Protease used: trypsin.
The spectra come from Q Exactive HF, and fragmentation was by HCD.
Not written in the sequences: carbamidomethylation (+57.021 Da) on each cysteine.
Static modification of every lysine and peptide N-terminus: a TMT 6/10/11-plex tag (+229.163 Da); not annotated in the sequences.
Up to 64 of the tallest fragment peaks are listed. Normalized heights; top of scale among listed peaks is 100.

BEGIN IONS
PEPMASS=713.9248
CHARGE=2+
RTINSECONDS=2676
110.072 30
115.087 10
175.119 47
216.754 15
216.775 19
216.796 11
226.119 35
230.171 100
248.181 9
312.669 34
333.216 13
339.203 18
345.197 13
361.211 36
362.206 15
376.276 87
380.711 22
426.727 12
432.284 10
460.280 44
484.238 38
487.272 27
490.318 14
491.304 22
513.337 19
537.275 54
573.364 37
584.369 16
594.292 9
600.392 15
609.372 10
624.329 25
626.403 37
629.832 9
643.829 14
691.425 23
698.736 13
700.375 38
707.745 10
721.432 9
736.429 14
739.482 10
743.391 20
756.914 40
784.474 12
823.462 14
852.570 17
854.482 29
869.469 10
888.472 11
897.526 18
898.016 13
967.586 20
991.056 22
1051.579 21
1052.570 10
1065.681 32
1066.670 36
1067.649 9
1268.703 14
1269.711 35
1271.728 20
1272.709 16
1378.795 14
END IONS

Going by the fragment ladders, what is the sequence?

Given a precursor m/z of 713.9248 and a charge of 2+, the neutral mass equals 1425.835 Da.

We read the y series from the C-terminus, starting from water plus a proton (19.018):
y1 376.276: +357.258 = K(+229.16)
y2 491.304: +115.028 = D
y4 691.425: +200.121 = a gap that fits L/I + S, or T + V (order open)
y5 854.482: +163.057 = Y
Delta (MH+ - last y): 572.36 = an open gap

b series, reading in from the N-terminus, initial value a proton (1.007):
b1 361.211: +360.204 = M with the terminal +229.16
b2 460.280: +99.069 = V
b3 573.364: +113.084 = L/I
b4 736.429: +163.065 = Y
b5 823.462: +87.033 = S
b7 1051.579: +228.117 = a gap that fits D + L/I, or E + V (order open)
Spacing between the final b ion and MH+ minus water: 357.25 = K(+229.16)

The complement of y 491.304 lies 113.08 from b 823.462: L/I

Peptide match MVIYSIDK; calc. mass 1425.831 Da. The mass differences alone cannot distinguish L from I.

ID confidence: confident, 99%
Ions assigned: cleaved tag = 230.171, a1 = 333.216, b1 = 361.211, y1 = 376.276, a2 = 432.284, b2 = 460.280, y2 = 491.304, b3 = 573.364, y4 = 691.425, b4 = 736.429, b5 = 823.462, y5 = 854.482, b7 = 1051.579